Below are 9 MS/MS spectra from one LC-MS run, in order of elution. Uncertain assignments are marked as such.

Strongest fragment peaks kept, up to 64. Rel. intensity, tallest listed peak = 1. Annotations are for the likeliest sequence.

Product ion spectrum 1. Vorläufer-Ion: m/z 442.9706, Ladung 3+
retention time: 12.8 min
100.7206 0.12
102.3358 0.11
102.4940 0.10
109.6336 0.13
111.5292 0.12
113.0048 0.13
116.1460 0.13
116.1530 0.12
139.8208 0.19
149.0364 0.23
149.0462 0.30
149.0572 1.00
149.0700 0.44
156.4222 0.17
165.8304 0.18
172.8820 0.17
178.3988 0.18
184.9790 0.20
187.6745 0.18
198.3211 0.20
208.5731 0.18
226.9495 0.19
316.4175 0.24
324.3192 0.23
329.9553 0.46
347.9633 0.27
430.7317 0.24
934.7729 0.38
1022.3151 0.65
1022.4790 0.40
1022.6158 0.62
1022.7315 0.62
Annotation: no assignments
Candidate peptides: unidentified
Precursor neutral mass: 1325.890 Da

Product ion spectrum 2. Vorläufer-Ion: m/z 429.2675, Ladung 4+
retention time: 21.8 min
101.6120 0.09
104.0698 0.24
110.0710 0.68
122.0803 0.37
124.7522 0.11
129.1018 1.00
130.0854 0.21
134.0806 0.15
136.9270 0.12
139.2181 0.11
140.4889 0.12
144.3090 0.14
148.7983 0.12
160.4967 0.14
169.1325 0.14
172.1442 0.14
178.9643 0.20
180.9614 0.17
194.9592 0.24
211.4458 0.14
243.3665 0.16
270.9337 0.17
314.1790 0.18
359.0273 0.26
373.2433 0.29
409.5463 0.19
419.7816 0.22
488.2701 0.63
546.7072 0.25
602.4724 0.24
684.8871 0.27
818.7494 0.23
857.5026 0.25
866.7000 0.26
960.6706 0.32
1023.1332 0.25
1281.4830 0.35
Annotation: no assignments
Candidate peptides: no reliable match
Precursor neutral mass: 1713.041 Da

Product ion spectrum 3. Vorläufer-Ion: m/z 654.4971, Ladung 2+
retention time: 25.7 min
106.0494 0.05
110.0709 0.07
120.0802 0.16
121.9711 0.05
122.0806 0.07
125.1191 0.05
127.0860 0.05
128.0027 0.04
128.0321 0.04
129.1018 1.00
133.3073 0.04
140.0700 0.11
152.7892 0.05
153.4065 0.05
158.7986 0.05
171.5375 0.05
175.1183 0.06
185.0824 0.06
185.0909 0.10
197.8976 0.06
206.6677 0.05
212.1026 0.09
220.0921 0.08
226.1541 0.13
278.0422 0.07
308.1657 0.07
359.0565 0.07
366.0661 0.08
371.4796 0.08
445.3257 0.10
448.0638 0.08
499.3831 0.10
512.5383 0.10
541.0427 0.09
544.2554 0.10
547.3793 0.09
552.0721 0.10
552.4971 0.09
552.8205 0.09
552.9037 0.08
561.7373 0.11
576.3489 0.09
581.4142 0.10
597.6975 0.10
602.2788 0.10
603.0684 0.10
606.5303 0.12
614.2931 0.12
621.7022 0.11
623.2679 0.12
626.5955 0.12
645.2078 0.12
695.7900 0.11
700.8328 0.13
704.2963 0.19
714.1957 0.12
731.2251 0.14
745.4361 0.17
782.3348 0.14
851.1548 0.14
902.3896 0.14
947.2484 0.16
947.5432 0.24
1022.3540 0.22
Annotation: no assignments
Candidate peptides: unknown
Precursor neutral mass: 1306.980 Da

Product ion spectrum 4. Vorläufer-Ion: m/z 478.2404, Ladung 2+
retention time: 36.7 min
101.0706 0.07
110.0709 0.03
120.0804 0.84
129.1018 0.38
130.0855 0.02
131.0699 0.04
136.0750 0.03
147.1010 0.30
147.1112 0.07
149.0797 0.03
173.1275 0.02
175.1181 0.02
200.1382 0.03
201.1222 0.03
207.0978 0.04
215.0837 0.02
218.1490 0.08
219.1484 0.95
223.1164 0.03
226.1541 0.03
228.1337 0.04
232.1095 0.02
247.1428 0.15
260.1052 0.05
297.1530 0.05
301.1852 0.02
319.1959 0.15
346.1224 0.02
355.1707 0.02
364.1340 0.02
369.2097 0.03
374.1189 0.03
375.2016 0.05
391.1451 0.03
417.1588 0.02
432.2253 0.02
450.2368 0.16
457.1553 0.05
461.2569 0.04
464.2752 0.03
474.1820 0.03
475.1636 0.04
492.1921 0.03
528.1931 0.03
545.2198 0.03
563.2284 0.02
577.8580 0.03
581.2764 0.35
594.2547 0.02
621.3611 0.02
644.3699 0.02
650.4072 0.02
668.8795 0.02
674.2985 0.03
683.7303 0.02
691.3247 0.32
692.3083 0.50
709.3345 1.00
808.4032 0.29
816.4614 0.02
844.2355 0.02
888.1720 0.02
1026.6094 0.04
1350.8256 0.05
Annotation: no assignments
Candidate peptides: no reliable match
Precursor neutral mass: 954.466 Da

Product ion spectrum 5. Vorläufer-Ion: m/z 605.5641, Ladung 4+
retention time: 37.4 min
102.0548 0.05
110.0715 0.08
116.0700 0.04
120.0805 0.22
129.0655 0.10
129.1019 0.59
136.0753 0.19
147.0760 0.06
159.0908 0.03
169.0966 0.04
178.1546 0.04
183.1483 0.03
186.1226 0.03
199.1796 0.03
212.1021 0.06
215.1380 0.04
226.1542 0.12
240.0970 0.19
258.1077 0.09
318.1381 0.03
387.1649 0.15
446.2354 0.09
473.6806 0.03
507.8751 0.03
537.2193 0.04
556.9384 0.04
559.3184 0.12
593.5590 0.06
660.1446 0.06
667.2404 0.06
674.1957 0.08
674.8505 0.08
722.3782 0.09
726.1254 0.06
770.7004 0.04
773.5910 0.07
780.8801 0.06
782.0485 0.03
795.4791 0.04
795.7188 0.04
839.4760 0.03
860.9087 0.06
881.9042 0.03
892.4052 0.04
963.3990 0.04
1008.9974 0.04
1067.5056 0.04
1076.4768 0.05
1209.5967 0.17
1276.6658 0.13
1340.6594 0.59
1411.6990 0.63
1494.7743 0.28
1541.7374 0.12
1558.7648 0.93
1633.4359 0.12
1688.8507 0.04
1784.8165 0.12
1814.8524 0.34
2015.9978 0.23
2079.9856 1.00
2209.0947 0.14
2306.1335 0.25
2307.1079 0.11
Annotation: no assignments
Candidate peptides: unassigned
Precursor neutral mass: 2418.227 Da
A peptide near this m/z would explain some peaks: EQFASM[Oxidation]RDLYIKNGQ, charge 3, m/z 605.96; its peaks: y1 147.0760, b2 258.1077, y3 318.1381, y4 446.2354, y5 559.3184, y6 722.3782, y11 1340.6594, y12 1411.6990, y13 1558.7648

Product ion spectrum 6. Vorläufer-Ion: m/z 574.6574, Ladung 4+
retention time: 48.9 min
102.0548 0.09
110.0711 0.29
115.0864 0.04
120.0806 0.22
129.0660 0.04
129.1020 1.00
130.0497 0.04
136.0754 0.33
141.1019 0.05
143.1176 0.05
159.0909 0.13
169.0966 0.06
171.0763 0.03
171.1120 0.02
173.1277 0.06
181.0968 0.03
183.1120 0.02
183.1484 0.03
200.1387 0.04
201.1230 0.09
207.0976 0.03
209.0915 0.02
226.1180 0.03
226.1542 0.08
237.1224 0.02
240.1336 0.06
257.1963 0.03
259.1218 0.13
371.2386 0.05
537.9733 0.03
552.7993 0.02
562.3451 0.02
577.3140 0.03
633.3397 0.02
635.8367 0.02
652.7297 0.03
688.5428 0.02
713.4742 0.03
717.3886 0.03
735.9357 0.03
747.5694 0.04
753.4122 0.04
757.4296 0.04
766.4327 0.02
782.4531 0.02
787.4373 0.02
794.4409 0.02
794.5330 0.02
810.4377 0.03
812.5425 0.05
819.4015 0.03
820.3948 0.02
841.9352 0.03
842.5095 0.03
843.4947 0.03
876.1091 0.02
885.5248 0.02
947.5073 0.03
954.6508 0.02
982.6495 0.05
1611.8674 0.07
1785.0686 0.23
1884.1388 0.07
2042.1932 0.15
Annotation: no assignments
Candidate peptides: unknown
Precursor neutral mass: 2294.600 Da

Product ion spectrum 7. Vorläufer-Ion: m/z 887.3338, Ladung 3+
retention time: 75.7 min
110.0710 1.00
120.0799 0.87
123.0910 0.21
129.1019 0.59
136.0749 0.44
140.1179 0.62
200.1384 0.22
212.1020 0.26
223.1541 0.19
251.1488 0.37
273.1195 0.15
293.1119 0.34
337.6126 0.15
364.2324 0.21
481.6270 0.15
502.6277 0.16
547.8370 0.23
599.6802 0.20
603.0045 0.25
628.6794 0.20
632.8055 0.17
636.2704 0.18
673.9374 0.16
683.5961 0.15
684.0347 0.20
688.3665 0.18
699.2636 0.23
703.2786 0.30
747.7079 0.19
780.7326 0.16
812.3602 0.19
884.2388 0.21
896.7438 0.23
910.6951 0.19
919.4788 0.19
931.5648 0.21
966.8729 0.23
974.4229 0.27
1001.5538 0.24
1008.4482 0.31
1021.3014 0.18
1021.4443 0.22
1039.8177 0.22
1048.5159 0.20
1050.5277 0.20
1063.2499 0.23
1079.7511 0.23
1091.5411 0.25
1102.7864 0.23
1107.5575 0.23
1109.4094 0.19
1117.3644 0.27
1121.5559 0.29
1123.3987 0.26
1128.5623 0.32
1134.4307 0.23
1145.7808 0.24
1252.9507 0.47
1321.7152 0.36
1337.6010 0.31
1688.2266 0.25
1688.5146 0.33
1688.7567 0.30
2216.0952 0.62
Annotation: no assignments
Candidate peptides: no reliable match
Precursor neutral mass: 2658.980 Da

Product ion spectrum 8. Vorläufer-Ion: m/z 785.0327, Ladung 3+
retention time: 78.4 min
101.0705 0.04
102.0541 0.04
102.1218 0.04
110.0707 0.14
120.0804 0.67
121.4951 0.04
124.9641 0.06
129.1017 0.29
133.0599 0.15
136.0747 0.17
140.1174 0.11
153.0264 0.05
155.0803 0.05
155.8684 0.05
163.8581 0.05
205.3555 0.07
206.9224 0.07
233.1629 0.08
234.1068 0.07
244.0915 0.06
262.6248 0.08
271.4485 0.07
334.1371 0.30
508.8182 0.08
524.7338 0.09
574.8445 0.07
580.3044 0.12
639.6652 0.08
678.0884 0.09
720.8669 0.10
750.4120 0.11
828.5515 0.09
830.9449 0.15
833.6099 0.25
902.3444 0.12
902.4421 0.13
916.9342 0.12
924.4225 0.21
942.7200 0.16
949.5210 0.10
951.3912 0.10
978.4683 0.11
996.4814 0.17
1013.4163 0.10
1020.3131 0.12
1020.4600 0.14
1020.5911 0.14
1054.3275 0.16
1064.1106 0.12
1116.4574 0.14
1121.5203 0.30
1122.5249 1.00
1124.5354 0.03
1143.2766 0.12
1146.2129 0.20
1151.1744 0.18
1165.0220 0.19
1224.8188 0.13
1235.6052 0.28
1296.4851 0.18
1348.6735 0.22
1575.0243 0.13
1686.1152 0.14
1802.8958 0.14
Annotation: {"imm Q": 101.0705, "imm E": 102.0541, "imm F": 120.0804, "y1": 133.0599, "imm Y": 136.0747, "y2": 234.1068, "y5": 580.3044, "y7": 750.4120, "b8-H2O": 951.3912, "y9-H2O": 978.4683, "y9": 996.4814, "b9": 1116.4574, "y10": 1124.5354}
Candidate peptides:
1. TNEKDMYSFLQDMGLKAFTN [90%]
Formula: C103H157N25O34S2
Source protein: Alpha-2-macroglobulin (A2M, Q7SIH1)
Protein's organism: Bos taurus
Precursor neutral mass: 2352.076 Da
Residues the ladder does not order: T1-F9, D12-M13, G14-L15, K16-F18

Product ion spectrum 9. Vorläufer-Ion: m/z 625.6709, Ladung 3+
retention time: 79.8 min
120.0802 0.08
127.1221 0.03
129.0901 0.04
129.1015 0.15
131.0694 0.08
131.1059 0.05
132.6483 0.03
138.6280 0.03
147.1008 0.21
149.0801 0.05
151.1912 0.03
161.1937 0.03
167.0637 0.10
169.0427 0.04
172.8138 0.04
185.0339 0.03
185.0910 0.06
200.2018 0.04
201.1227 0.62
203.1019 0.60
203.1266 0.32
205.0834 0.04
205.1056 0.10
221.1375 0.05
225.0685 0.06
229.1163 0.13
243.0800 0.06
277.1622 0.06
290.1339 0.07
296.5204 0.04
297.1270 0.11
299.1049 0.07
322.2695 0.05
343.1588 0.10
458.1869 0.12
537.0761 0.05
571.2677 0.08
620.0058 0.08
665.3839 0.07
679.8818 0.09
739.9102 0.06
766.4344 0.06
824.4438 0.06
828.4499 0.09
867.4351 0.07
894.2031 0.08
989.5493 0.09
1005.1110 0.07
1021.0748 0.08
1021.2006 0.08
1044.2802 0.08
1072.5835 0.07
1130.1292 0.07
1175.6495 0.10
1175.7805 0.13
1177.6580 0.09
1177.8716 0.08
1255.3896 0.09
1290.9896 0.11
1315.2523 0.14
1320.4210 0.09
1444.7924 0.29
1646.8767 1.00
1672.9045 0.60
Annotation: {"imm F": 120.0802, "y2-H2O": 185.0910, "a2": 201.1227, "y2": 203.1019, "b2": 229.1163, "y3": 290.1339, "internal LDN": 343.1588, "b4": 458.1869, "b5": 571.2677, "precursor-NH3+++": 620.0058, "y13++": 766.4344, "b14-NH3++": 828.4499, "b9": 1072.5835, "y14": 1646.8767, "b14": 1672.9045}
Candidate peptides:
1. DLDNILKFLKTHFSPS [90%]
Formula: C87H135N21O25
Source protein: Sulfhydryl oxidase (QSOX1, F1MM32)
Protein's organism: Bos taurus
Precursor neutral mass: 1873.991 Da
Residues the ladder does not order: D1-L2, L6-L9, K10-F13, P15-S16

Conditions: The sample was prepared from Bos taurus. Immunopeptidomics of Theileria parva-infected bovine lymphocyte cell lines with defined BoLA genotypes, to identify parasite peptides presented by BoLA-I and BoLA-DR as candidate T-cell antigens. These runs hold BoLA-DR (ILA-21) eluted peptides from individual cell lines, split into pooled odd and even HPLC fractions. Cell lysis, BoLA-I depletion then BoLA-DR immunoaffinity capture (ILA-21), acid elution, RP-HPLC fractionation with odd/even pooling; nanoLC-MS/MS on PepMap C18, HCD top20 on Orbitrap Fusion Lumos or Q Exactive HF-X. Protease: none.